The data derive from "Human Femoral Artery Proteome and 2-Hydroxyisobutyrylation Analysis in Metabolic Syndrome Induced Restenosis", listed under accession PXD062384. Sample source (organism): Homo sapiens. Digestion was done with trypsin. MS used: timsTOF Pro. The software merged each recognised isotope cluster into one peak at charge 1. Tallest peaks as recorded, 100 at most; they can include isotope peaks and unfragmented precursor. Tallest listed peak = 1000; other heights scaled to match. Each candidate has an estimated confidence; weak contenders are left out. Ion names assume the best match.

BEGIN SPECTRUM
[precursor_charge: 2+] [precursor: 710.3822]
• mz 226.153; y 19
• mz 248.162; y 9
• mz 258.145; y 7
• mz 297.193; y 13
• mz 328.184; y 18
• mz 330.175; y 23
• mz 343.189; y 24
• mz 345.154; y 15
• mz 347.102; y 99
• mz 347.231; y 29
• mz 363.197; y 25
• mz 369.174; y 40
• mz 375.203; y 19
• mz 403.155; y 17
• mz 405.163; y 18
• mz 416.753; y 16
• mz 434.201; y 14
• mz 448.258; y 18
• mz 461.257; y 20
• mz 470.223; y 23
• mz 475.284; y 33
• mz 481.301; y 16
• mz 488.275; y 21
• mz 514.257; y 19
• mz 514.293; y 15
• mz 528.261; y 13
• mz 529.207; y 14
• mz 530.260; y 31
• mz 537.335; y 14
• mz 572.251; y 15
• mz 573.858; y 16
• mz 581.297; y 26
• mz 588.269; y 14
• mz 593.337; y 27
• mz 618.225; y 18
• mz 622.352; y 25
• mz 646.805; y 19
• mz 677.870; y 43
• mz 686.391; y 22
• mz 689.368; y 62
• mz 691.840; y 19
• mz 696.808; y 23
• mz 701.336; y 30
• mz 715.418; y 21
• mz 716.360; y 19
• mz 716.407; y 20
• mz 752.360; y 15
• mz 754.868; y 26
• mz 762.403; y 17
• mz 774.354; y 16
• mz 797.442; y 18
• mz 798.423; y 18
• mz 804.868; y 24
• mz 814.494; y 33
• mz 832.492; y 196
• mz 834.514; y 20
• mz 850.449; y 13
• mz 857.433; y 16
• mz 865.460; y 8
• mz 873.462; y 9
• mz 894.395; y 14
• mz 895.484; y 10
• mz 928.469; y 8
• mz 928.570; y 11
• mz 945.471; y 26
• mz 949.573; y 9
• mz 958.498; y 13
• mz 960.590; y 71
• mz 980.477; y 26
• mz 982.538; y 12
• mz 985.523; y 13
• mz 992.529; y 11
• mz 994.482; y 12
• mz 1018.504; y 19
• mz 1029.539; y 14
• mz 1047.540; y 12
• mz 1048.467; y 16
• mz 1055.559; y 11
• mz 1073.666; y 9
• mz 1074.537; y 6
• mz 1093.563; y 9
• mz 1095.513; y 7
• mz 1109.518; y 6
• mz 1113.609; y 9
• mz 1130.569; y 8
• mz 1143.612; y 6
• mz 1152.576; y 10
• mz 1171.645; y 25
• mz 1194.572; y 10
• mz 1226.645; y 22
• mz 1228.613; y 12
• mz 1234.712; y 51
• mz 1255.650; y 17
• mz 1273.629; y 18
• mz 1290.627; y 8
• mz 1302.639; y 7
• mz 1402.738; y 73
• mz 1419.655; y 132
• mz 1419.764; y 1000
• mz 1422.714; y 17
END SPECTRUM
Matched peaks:
248.16: y2 +TK
347.23: y3 +V
475.28: y5 +GA
622.35: y6 +F
832.49: y8 +PL
416.75: y8 2+
960.59: y9 +K
1073.67: y10 +I
537.34: y10 2+
347.10: b3 +GQ[Deamidated]C[Carbamidomethyl]
798.42: b7
945.47: b8 +F
814.49: y8-H2O
928.47: b8-NH3
528.26: b10-H2O 2+
1255.65: b12-H2O
1419.76: p
Likeliest peptide: GQ[Deamidated]C[Carbamidomethyl]IKPLFGAVTK, fairly high, 90%
Molecular formula: C64H106N16O18S | Error: -6.6 ppm | Share of listed intensity explained: 50% | Cleavages seen: 7 of 12 | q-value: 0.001 | Organism: Homo sapiens | Observed mass: 1418.750 Da | Order not shown by the fragments: G1-C3, P6-L7, G9-A10, T12-K13